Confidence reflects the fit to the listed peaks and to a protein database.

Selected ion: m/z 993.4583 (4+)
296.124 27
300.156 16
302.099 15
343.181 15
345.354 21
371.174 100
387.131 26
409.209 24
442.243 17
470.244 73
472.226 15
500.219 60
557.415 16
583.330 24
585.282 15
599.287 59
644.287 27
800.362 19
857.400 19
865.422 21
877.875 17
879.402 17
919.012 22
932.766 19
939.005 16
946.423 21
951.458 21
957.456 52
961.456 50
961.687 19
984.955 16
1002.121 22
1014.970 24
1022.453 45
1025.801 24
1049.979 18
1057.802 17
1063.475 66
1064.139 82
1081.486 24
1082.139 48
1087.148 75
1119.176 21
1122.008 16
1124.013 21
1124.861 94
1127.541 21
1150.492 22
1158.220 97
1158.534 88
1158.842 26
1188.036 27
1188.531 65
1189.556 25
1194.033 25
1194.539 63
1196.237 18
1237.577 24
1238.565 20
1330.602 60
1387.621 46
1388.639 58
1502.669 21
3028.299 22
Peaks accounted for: 300.156: LAD internal, 302.099: DAD internal, 371.174: PC[Carbamidomethyl]I internal, 387.131: b3, 470.244: PC[Carbamidomethyl]IV internal, 472.226: a4, 500.219: b4, 583.330: PC[Carbamidomethyl]IVL internal, 599.287: b5, 644.287: y11 2+, 951.458: b9-H2O, 1022.453: y9, 1049.979: y18 2+, 1063.475: y28 3+, 1087.148: y29 3+, 1124.861: y30 3+, 1188.036: y20 2+, 1188.531: y20 2+ iso1, 1237.577: y21 2+, 1387.621: y24 2+
Likeliest peptide: [Acetyl]-SPC[Carbamidomethyl]IVLADADLDNAVEFAHHGVFYHQGQC[Carbamidomethyl]C[Carbamidomethyl]IAASR
Est. probability: 90%
Modified residues: acetylation on the N-terminus, carbamidomethylation on C3, carbamidomethylation on C29 and carbamidomethylation on C30 | Molecular formula: C171H256N50O54S3 | Error: +1.4 ppm | Bonds covered: 11 of 34 | Organism: Homo sapiens | Precursor neutral mass: 3969.804 Da

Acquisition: The specimen is from Homo sapiens. The fragmentation method was HCD.